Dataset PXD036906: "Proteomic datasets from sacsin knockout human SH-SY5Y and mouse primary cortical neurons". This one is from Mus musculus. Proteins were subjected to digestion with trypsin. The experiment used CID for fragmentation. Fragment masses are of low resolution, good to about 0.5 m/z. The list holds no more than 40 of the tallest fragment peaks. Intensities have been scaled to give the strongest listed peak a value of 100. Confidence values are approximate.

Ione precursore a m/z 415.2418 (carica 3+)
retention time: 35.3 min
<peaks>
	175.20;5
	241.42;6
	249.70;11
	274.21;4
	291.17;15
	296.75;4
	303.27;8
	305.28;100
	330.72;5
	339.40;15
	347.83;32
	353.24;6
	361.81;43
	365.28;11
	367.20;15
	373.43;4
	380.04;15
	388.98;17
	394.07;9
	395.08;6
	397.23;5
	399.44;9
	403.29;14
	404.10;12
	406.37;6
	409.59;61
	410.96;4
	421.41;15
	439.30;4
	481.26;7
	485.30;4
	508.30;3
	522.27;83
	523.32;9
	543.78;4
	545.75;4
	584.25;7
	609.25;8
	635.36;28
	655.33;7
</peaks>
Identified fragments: y1 175.20, y2 274.21, b3^2 305.28, b4^2 361.81, b1 367.20, b5-H2O^2 or y3-H2O 403.29, parent-H2O^3 409.59, y7^2 439.30, b2 481.26, y4 522.27, y4 isotope 523.32, b3 609.25, y5 635.36
Ranking: {"[TMT6plex]-HNQITFVR": "99%"}
Modifications: a TMT 6/10/11-plex tag on the N-terminus
Elemental formula: C53[13C]4H91N16[15N]O14
Theoretical neutral mass: 1242.7036 Da
Cleavages seen: 6 of 7
Organism: Mus musculus
Residues the ladder does not order: T5-F6